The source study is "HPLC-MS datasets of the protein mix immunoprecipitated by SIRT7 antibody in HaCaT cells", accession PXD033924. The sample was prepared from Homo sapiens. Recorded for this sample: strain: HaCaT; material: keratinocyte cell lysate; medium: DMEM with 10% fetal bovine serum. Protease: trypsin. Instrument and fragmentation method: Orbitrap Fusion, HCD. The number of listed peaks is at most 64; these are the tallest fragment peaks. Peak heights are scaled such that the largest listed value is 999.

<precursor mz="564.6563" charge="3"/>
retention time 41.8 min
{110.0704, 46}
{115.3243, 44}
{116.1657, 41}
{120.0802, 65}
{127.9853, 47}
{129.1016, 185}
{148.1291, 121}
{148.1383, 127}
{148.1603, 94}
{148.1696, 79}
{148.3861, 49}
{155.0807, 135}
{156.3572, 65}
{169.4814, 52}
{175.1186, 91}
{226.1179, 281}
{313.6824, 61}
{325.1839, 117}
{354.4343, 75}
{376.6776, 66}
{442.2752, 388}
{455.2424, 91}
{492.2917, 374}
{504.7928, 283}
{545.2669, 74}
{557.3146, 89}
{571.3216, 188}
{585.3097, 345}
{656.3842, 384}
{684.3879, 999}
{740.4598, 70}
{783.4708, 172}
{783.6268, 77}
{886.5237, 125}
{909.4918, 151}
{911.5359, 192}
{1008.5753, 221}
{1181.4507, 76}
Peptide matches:
* SRGVGGAVPGAVLEPVAR 0.90
Modifications: none
Explained intensity: 65%
Backbone bonds with an ion: 8 of 17
Source protein: Plakophilin-3 (PKP3, Q9Y446)
Organism: Homo sapiens
Neutral mass: 1690.947 Da
Stretches of unproven order: S1-A7, G10-A11, P15-A17
Assigned peaks: {"int PG": 155.08, "y1": 175.12, "int PGA": 226.12, "y4": 442.28, "b11²⁺": 455.24, "b12²⁺": 504.79, "a7": 557.31, "y5": 571.32, "b7": 585.31, "a8": 656.38, "b8": 684.39, "y7": 783.47, "b11": 909.49, "y9": 911.54, "b12": 1008.58}